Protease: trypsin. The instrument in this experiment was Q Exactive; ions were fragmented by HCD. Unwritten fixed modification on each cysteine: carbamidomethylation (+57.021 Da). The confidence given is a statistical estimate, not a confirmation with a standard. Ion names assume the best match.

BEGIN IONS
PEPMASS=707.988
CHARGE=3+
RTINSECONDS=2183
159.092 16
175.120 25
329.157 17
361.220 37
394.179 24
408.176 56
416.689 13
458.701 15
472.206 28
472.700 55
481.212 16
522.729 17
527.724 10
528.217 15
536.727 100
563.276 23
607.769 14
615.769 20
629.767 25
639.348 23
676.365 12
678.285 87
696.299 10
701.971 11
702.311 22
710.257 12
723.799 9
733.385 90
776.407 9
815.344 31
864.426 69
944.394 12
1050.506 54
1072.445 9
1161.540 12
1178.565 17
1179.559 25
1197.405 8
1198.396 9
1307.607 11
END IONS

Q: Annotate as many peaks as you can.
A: 175.120: y(1) +R | 361.220: y(3) +SV | 563.276: y(5) +SD | 676.365: y(6) +L | 733.385: y(7) +G | 864.426: y(8) +M | 1050.506: y(9) +W | 1178.565: y(10) +Q | 1307.607: y(11) +Q(deam) | 329.157: b(3) +RGD | 678.285: b(6) +YAD | 815.344: b(7) +H | 408.176: b(7)++ | 944.394: b(8) +Q(deam) | 472.700: b(8)++ | 1072.445: b(9) +Q | 536.727: b(9)++ | 629.767: b(10)++ +W | 723.799: b(12)++ +MG | 1161.540: y(10)-NH3 | 527.724: b(9)-H2O++ | 528.217: b(9)-NH3++ | 702.311: parent-NH3+++ | 159.092: immonium W | 1179.559: y(10) M+1

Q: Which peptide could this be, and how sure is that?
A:
#1 RGDYADHQ(deam)QWMGLSDSVR - probable
#2 RGDYADHQQ(deam)WMGLSDSVR - outside chance
The peaks do not settle the modification site.

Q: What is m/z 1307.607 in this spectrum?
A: Ion: y(11). m/z: 1307.607. Corresponds to the last 11 residues (QQWMGLSDSVR), charge 1+.

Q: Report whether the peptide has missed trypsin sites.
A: No cut occurred after R1, so the count is 1.

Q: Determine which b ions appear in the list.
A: b3, b6, b7, b8, b9, b10 and b12.

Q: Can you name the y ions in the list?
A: y1, y3, y5, y6, y7, y8, y9, y10 and y11.